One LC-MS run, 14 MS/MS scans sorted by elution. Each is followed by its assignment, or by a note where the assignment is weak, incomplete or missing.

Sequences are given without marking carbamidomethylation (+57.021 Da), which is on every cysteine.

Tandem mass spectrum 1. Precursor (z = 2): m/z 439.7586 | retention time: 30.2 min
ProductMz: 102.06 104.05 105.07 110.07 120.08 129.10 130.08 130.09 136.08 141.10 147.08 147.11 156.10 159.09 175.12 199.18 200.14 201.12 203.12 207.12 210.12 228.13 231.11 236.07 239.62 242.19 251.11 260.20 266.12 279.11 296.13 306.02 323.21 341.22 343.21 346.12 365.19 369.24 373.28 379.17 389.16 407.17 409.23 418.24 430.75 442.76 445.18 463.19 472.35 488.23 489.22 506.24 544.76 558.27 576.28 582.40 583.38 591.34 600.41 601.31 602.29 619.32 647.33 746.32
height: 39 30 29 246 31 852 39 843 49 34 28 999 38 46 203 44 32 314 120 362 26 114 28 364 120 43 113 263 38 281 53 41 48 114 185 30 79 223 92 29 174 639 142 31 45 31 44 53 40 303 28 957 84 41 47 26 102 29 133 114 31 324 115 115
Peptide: (+26)-DHQVLIK
Match confidence: fairly high, 85%
Lower-ranked matches: other (very low, 15%)
Protein match: Quinone oxidoreductase (CRYZ, Q08257) | Position in protein: 35-41 | Protein's organism: Homo sapiens
Peak labels: 147.11 -> y1; 260.20 -> y2; 373.28 -> y3; 472.35 -> y4; 600.41 -> y5; 369.24 -> y6^2+; 279.11 -> b2; 407.17 -> b3; 506.24 -> b4; 619.32 -> b5; 129.10 -> y1-18; 130.09 -> y1-17; 242.19 -> y2-18; 583.38 -> y5-17; 389.16 -> b3-18; 488.23 -> b4-18; 601.31 -> b5-18; 602.29 -> b5-17; 251.11 -> a2; 430.75 -> parent-18^2+; 200.14 -> internal-QV-28; 228.13 -> internal-QV; 266.12 -> internal-HQ; 341.22 -> internal-QVL; 110.07 -> immonium H

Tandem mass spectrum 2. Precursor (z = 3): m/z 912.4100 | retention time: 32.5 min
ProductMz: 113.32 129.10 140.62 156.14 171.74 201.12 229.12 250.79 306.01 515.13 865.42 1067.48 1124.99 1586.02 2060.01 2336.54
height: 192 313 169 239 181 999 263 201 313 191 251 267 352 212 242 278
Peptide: DIQEDSGMEPRNEEEGNSEEIKAK via the M+1 peak
Match confidence: low, 60%
Lower-ranked matches: other (low, 40%)
Peak labels: 865.42 -> y15^2+; 1067.48 -> y19^2+; 1124.99 -> y20^2+; 229.12 -> b2; 129.10 -> y1-18; 201.12 -> a2

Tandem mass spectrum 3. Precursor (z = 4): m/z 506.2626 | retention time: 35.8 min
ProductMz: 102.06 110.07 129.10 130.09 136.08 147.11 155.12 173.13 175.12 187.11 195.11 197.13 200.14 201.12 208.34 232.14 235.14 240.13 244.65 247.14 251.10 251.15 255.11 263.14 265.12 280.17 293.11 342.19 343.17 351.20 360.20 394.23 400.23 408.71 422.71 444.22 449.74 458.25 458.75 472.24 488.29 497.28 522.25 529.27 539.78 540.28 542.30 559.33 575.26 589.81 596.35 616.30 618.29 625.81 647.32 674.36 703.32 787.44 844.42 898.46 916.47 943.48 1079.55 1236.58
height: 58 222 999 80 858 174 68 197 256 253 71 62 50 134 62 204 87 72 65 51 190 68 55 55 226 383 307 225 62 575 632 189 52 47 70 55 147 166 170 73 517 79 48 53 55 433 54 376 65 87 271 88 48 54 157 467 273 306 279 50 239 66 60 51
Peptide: unknown

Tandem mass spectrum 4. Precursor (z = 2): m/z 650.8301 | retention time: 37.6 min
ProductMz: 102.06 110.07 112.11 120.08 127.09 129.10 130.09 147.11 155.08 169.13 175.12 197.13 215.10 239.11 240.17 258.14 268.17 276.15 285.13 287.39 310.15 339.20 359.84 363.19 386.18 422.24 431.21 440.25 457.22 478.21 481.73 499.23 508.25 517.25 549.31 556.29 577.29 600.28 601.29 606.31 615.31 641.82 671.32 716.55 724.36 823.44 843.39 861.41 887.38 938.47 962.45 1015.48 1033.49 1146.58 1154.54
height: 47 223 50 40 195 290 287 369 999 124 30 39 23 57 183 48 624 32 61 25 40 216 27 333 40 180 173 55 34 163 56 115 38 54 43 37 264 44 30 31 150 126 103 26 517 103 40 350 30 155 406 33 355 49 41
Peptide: (+26)-AGIATHFVDSEK
Match confidence: medium, 75%
Lower-ranked matches: other (very low, 25%)
Peak labels: 147.11 -> y1; 276.15 -> y2; 363.19 -> y3; 478.21 -> y4; 577.29 -> y5; 724.36 -> y6; 861.41 -> y7; 431.21 -> y7^2+; 962.45 -> y8; 481.73 -> y8^2+; 1033.49 -> y9; 517.25 -> y9^2+; 1146.58 -> y10; 155.08 -> b2; 268.17 -> b3; 339.20 -> b4; 440.25 -> b5; 823.44 -> b8; 938.47 -> b9; 1154.54 -> b11; 129.10 -> y1-18; 130.09 -> y1-17; 258.14 -> y2-18; 843.39 -> y7-18; 1015.48 -> y9-18; 508.25 -> y9-18^2+; 422.24 -> b5-18; 127.09 -> a2; 240.17 -> a3; 641.82 -> parent-18^2+; 215.10 -> internal-VD; 239.11 -> internal-TH; 285.13 -> internal-HF; 310.15 -> internal-ATH; 386.18 -> internal-THF; 457.22 -> internal-ATHF; 499.23 -> internal-HFVD; 102.06 -> immonium E; 110.07 -> immonium H; 120.08 -> immonium F

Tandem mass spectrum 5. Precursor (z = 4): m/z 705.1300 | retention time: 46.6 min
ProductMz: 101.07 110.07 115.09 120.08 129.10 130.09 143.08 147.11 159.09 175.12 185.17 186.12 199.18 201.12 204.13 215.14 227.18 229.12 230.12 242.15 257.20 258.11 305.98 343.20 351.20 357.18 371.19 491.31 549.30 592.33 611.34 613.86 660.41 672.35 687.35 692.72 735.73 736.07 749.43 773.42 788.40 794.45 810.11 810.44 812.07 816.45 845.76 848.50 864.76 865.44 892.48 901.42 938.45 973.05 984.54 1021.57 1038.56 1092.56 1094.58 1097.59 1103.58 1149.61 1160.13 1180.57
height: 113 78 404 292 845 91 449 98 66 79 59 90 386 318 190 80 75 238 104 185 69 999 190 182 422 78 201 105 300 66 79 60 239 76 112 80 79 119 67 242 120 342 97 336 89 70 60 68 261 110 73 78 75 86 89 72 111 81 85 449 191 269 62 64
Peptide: AADLQLEMTQ(deam)KPHKKPGPGEPLVFGK
Match confidence: low, 40%
Lower-ranked matches: AADLQLEMTQKPHKKPGPGEPLVFGK via the M+1 peak (very low, 25%); AADLQ(deam)LEMTQKPHKKPGPGEPLVFGK (very low, 10%); other (very low, 25%)
Peak labels (top candidate): 147.11 -> y1; 204.13 -> y2; 351.20 -> y3; 660.41 -> y6; 1097.59 -> y11; 549.30 -> y11^2+; 794.45 -> y15^2+; 1103.58 -> y20^2+; 736.07 -> y20^3+; 1160.13 -> y21^2+; 816.45 -> y22^3+; 892.48 -> y24^3+; 143.08 -> b2; 258.11 -> b3; 371.19 -> b4; 129.10 -> y1-18; 130.09 -> y1-17; 186.12 -> y2-18; 1094.58 -> y20-18^2+; 788.40 -> b14-17^2+; 115.09 -> a2; 230.12 -> a3; 343.20 -> a4; 201.12 -> internal-DL-28; 229.12 -> internal-DL; 242.15 -> internal-LQ; 257.20 -> internal-KK; 357.18 -> internal-DLQ; 491.31 -> internal-KPHK; 101.07 -> immonium Q; 110.07 -> immonium H; 120.08 -> immonium F

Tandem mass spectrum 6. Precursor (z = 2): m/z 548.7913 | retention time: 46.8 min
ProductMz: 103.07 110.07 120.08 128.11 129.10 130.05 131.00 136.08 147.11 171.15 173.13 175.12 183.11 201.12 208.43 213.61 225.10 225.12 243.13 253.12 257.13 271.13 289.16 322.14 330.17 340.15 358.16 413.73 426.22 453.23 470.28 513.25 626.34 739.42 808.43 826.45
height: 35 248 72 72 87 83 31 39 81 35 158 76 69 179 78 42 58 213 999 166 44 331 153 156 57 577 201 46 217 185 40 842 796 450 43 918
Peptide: (ac)-DLSLLSHGGR
Match confidence: fairly high, 85%
Lower-ranked matches: other (very low, 15%)
Protein match: Quinone oxidoreductase (CRYZ, Q08257) | Position in protein: 233-242 | Protein's organism: Homo sapiens
Peak labels: 175.12 -> y1; 289.16 -> y3; 426.22 -> y4; 513.25 -> y5; 257.13 -> y5^2+; 626.34 -> y6; 739.42 -> y7; 826.45 -> y8; 413.73 -> y8^2+; 271.13 -> b2; 358.16 -> b3; 808.43 -> b7; 253.12 -> b2-18; 340.15 -> b3-18; 453.23 -> b4-18; 130.05 -> a1; 243.13 -> a2; 330.17 -> a3; 173.13 -> internal-LS-28; 183.11 -> internal-LS-18; 201.12 -> internal-LS; 225.10 -> internal-SH; 110.07 -> immonium H

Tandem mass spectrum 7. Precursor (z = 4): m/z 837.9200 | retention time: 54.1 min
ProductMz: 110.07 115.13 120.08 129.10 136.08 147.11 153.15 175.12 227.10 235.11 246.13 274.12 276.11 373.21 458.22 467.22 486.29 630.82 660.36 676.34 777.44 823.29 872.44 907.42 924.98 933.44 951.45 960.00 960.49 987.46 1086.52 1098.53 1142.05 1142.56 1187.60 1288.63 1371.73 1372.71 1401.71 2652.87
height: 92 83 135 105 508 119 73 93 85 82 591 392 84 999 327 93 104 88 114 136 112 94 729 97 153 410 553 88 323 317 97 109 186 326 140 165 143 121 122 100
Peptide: GDRVFTSSTISGGYAEYALAADHTVYKLPEK via the M+2 peak
Match confidence: fairly high, 90%
Protein match: Quinone oxidoreductase (CRYZ, Q08257) | Position in protein: 90-120 | Protein's organism: Homo sapiens
Peak labels: 147.11 -> y1; 373.21 -> y3; 486.29 -> y4; 777.44 -> y6; 1371.73 -> y12; 960.00 -> y17^2+; 1098.53 -> y20^2+; 1142.05 -> y21^2+; 676.34 -> b6; 951.45 -> b9; 129.10 -> y1-18; 933.44 -> b9-18; 467.22 -> b9-18^2+; 227.10 -> internal-PE; 235.11 -> internal-YA; 110.07 -> immonium H; 120.08 -> immonium F; 136.08 -> immonium Y; 1142.56 -> y21^2+ isotope

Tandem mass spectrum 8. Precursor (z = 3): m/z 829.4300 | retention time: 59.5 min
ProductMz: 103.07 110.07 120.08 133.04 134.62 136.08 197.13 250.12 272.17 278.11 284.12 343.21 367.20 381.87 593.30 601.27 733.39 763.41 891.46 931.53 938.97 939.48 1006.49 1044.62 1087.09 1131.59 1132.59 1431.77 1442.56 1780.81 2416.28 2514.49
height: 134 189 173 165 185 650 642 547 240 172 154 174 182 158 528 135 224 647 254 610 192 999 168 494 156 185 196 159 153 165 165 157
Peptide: (+26)-LGVGAATHVVIYDASDQGLYSAPR
Match confidence: very low, 35%
Lower-ranked matches: other (medium, 65%)
Peak labels: 272.17 -> y2; 343.21 -> y3; 593.30 -> y5; 763.41 -> y7; 891.46 -> y8; 1006.49 -> y9; 197.13 -> b2; 733.39 -> b8; 367.20 -> b8^2+; 931.53 -> b10; 1044.62 -> b11; 938.97 -> b19-17^2+; 110.07 -> immonium H; 136.08 -> immonium Y

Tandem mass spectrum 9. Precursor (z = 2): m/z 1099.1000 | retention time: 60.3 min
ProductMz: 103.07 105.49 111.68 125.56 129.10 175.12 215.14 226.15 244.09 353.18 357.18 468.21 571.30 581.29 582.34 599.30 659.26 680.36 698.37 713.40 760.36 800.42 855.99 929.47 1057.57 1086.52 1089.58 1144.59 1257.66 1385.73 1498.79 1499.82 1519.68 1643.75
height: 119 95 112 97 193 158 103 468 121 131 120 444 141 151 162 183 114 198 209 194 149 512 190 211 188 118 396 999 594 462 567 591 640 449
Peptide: EIGADLVLQISKESPQEIAR via the M+1 peak
Match confidence: high, 99%
Protein match: Sorbitol dehydrogenase (SORD, Q00796) | Position in protein: 215-234 | Protein's organism: Homo sapiens
Peak labels: 175.12 -> y1; 713.40 -> y6; 800.42 -> y7; 929.47 -> y8; 1057.57 -> y9; 1144.59 -> y10; 1257.66 -> y11; 1385.73 -> y12; 855.99 -> y15^2+; 599.30 -> b6; 698.37 -> b7; 353.18 -> b4-18; 468.21 -> b5-18; 581.29 -> b6-18; 680.36 -> b7-18; 215.14 -> a2; 571.30 -> a6; 1089.58 -> parent-18^2+; 244.09 -> internal-GAD; 357.18 -> internal-IGAD

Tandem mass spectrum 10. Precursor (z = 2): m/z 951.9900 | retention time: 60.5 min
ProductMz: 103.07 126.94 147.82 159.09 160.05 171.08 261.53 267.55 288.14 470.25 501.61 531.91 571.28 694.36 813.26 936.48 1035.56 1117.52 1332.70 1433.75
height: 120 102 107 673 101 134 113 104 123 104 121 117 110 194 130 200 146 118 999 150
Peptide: (ac)-AGLWTPEAVIEHPDAVR
Match confidence: very low, 35%
Lower-ranked matches: other (medium, 65%)
Peak labels: 694.36 -> y6; 936.48 -> y8; 1035.56 -> y9; 1332.70 -> y12; 1433.75 -> y13; 171.08 -> b2; 470.25 -> b4; 571.28 -> b5; 288.14 -> internal-WT; 159.09 -> immonium W

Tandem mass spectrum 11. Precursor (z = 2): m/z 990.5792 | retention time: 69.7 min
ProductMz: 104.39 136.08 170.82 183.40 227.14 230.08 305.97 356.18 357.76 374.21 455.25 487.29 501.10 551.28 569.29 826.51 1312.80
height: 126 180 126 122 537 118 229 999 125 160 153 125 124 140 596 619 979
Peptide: (ac)-IAEVGGVPYLLPLVNQKK
Match confidence: low, 40%
Lower-ranked matches: other (low, 60%)
Peak labels: 826.51 -> y7; 1312.80 -> y11; 227.14 -> b2; 356.18 -> b3; 455.25 -> b4; 569.29 -> b6; 374.21 -> internal-PYL; 487.29 -> internal-PYLL; 136.08 -> immonium Y

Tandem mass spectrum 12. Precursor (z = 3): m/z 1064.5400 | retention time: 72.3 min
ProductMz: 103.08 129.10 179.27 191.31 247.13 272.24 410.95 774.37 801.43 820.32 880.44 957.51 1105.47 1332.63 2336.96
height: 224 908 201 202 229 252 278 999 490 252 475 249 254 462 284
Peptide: KVESFEEVAREGADVIVNCTGVWAGALQR via the M+1 peak
Match confidence: low, 60%
Lower-ranked matches: other (low, 40%)
Peak labels: 801.43 -> y7; 957.51 -> y9; 1332.63 -> y12; 774.37 -> b14^2+; 880.44 -> b16^2+

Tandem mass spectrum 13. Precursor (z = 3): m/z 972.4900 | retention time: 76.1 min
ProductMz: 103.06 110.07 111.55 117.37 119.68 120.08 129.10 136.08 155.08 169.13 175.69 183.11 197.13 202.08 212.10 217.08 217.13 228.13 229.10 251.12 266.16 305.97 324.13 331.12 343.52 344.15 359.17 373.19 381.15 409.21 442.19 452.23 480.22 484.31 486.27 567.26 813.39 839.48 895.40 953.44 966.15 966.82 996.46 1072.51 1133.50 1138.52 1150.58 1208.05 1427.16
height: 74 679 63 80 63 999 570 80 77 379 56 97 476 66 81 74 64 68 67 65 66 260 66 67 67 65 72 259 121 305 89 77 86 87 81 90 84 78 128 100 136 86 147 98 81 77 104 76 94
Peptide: GEHGVKEVLNILTNEFHTSMALTGCR via the M+2 peak
Match confidence: low, 55%
Lower-ranked matches: other (low, 45%)
Peak labels: 895.40 -> y8; 996.46 -> y9; 1133.50 -> y10; 567.26 -> y10^2+; 324.13 -> b3; 381.15 -> b4; 480.22 -> b5; 966.15 -> parent-17^3+; 110.07 -> immonium H; 120.08 -> immonium F

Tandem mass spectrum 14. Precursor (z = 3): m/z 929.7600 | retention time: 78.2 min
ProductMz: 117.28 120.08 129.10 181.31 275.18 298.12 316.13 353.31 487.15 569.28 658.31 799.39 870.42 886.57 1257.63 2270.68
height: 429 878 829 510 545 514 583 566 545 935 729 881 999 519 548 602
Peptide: DNSKNVFFSPMSMSCALAMVYMGAK via the M+1 peak
Match confidence: low, 60%
Lower-ranked matches: other (low, 40%)
Peak labels: 275.18 -> y3; 569.28 -> y5; 799.39 -> y7; 870.42 -> y8; 658.31 -> b6; 129.10 -> y1-18; 298.12 -> internal-SPM-18; 316.13 -> internal-SPM; 120.08 -> immonium F

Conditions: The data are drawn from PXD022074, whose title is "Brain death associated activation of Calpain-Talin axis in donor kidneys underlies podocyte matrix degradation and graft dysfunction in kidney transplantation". The sample was prepared from Homo sapiens. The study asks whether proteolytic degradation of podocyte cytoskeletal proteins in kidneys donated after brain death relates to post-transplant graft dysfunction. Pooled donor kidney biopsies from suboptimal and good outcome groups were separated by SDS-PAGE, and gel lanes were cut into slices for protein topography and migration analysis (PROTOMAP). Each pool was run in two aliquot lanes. Sample conditions: run type: fraction series; material: kidney cortex biopsy, pooled; fraction: gel slice 16. Enzyme used for proteolysis: trypsin. The spectra were recorded on Q Exactive HF.